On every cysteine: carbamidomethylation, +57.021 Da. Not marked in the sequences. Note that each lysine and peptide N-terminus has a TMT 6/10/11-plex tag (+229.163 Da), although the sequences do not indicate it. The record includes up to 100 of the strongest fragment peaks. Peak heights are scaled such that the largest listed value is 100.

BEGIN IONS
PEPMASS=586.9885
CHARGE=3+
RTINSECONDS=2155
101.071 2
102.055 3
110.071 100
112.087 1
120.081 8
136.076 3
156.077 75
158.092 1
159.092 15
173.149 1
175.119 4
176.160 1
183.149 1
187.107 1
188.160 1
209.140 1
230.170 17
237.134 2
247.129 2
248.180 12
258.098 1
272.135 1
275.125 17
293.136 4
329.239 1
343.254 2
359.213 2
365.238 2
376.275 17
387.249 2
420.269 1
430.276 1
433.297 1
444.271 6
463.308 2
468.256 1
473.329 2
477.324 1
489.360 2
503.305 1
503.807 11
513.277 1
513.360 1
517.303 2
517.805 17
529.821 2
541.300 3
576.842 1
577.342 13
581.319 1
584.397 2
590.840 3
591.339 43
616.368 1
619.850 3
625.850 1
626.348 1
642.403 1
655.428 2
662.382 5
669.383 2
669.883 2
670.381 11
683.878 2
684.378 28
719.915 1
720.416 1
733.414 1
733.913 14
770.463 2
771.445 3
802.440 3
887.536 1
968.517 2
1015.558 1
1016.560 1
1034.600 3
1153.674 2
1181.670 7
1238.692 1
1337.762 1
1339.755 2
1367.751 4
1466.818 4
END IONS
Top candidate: KGENFFWVHH
Estimated probability: 98%
Competing matches: none in contention
Chemical formula: C79[13C]8H121N19[15N]2O18 | Intensity explained: 70% | Bonds covered: 7 of 9 | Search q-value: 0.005 | Source protein: Hemocyanin subunit 6 (K4EJG5) | Precursor neutral mass: 1757.944 Da | Residues the ladder does not order: K1-E3
Matched peaks:
- immonium E, 102.055
- immonium H, 110.071
- immonium F, 120.081
- y1+, 156.077
- immonium W, 159.092
- int(VH-CO), 209.140
- cleaved tag, 230.170
- int(VH), 237.134
- y2-H2O+, 275.125
- y2+, 293.136
- b3++, 387.249
- b4++, 444.271
- b5++, 517.805
- b6++, 591.339
- b7++, 684.378
- b8++, 733.913
- b9++, 802.440
- b4+, 887.536
- b5+, 1034.600
- a6+, 1153.674
- b6+, 1181.670
- a7+, 1339.755
- b7+, 1367.751
- b8+, 1466.818

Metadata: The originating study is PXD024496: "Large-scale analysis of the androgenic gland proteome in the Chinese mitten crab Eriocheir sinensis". The biological material was derived from Eriocheir sinensis. The digestion used trypsin. Spectra were acquired by HCD fragmentation; the instrument was Q Exactive HF.